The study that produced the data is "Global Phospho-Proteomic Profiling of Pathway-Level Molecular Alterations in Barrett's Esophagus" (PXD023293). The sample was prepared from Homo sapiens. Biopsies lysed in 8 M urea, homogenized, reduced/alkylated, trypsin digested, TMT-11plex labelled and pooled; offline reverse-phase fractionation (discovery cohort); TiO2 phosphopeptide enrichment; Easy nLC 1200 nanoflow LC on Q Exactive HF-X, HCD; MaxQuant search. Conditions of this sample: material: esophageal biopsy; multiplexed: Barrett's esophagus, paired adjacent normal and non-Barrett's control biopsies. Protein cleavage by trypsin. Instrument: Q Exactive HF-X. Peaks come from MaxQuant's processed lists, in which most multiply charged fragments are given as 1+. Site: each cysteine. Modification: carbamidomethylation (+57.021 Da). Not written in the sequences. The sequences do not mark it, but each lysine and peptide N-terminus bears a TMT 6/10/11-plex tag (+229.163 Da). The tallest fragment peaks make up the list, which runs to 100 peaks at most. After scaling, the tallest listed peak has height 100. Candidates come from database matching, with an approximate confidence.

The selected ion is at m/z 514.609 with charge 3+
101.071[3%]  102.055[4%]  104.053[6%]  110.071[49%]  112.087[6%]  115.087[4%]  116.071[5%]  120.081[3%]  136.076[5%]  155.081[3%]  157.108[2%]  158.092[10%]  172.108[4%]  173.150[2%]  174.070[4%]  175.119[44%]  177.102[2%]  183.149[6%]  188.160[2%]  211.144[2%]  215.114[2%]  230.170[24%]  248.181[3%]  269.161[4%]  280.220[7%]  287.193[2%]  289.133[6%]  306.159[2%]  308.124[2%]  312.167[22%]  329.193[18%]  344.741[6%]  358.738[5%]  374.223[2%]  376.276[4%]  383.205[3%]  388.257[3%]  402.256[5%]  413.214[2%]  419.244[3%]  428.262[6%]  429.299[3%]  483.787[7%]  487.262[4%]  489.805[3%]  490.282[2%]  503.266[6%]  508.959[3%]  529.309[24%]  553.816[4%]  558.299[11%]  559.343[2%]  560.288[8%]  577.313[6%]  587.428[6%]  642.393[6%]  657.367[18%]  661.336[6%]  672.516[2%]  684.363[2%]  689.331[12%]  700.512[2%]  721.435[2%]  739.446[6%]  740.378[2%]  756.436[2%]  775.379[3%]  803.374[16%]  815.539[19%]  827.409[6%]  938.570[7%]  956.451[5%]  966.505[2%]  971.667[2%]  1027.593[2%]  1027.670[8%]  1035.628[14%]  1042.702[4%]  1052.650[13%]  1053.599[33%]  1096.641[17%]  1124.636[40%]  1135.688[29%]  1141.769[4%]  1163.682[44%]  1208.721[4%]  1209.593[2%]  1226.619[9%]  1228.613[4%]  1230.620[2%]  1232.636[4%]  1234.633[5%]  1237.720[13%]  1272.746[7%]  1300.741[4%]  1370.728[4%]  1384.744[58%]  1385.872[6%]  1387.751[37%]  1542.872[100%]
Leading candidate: GSEGENPLTVPGR
Confidence in the match: 99%
Modified residues: only the fixed ones | Molecular formula: C62[13C]4H109N18[15N]O23 | Intensity explained: 24% | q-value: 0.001 | Protein: Rab11 family-interacting protein 1 (RAB11FIP1, Q6WKZ4) | Location: 449-461 | Stretches of unproven order: P11-G12
Interpreted peaks: Imm-E = 102.055 | Imm-R-NH3 = 112.087 | y1-H2O = 157.108 | y1-NH3 = 158.092 | y1 = 175.119 | y2-NH3 = 215.114 | intact tag = 230.170 | b1 = 287.193 | y3-NH3 = 312.167 | y3 = 329.193 | b2 = 374.223 | y4 = 428.262 | b3 = 503.266 | y5 = 529.309 | b4 = 560.288 | y6 = 642.393 | a5 = 661.336 | b5 = 689.331 | y7-H2O = 721.435 | y7 = 739.446 | a6 = 775.379 | b6 = 803.374